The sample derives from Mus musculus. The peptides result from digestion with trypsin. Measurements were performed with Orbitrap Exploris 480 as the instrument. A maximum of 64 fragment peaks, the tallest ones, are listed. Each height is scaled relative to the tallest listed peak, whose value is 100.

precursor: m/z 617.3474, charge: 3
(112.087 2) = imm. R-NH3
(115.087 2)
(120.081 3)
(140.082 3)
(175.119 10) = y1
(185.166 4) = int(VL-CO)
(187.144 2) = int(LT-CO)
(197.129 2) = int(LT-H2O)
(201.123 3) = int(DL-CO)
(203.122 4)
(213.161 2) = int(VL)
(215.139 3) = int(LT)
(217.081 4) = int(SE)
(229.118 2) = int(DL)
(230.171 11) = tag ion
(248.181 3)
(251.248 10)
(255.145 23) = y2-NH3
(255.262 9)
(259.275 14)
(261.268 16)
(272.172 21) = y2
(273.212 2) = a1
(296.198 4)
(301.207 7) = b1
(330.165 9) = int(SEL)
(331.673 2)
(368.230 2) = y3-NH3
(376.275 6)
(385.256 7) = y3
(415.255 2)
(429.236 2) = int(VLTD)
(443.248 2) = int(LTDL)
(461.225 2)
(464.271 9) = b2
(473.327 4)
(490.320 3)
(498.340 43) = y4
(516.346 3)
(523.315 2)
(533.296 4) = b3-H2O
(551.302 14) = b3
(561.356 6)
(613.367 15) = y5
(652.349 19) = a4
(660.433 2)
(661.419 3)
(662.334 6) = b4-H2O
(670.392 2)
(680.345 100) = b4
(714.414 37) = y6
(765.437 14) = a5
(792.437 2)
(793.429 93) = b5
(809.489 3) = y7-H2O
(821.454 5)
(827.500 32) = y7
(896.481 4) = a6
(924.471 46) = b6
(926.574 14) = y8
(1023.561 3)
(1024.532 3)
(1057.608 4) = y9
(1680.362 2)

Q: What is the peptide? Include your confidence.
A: {"[+229.1629]-AYSELMVLTDLLPR": "firm, 99%"}

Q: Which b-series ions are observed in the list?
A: b1, b2, b3, b4, b5 and b6.

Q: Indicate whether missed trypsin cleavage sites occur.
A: Zero.

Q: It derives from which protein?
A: Mediator of RNA polymerase II transcription subunit 14 (Med14, A2ABV5), residues 68 to 81.

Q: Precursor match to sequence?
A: Compared with the calculated m/z (617.3480), the error amounts to -1.0 ppm.